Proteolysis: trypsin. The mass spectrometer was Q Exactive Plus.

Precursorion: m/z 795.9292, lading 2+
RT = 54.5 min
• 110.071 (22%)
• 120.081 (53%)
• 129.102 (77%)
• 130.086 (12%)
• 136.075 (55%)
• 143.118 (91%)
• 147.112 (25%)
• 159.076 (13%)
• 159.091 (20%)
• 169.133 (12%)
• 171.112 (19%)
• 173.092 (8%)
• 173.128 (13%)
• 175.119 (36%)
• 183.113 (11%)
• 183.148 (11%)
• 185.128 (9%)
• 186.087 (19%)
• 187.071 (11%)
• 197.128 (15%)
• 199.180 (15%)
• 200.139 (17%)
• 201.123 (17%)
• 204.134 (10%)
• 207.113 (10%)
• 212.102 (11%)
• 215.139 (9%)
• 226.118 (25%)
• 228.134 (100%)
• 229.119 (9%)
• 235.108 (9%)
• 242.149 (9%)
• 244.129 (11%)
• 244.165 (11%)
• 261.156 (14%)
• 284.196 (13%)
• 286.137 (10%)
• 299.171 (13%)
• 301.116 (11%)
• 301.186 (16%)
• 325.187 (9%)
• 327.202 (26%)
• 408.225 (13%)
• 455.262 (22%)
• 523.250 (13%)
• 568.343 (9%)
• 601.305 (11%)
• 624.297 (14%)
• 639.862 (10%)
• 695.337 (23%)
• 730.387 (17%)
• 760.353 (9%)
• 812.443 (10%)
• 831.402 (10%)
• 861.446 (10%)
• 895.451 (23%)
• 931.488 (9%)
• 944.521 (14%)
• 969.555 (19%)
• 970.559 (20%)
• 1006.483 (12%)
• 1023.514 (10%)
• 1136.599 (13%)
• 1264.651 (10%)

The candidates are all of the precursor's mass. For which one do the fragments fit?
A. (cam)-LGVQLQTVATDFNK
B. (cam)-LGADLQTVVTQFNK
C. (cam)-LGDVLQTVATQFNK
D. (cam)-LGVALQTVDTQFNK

A fits best. Tally of matched b and y ions: 15 for A, 6 for B, 5 for C and 7 for D.

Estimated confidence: 90%
Identified fragments: 120.081 -> imm. F, 129.102 -> y1-H2O, 130.086 -> y1-NH3, 143.118 -> a1, 147.112 -> y1, 171.112 -> b1, 173.092 -> int. AT, 173.128 -> int. TV-CO, 183.113 -> int. TV-H2O, 200.139 -> a2, 201.123 -> int. TV, 228.134 -> b2, 242.149 -> int. QL, 244.129 -> y2-NH3, 261.156 -> y2, 327.202 -> b3, 408.225 -> y3, 455.262 -> b4, 523.250 -> y4, 568.343 -> b5, 624.297 -> y5, 695.337 -> y6, 895.451 -> y8, 1006.483 -> y9-NH3, 1023.514 -> y9, 1136.599 -> y10, 1264.651 -> y11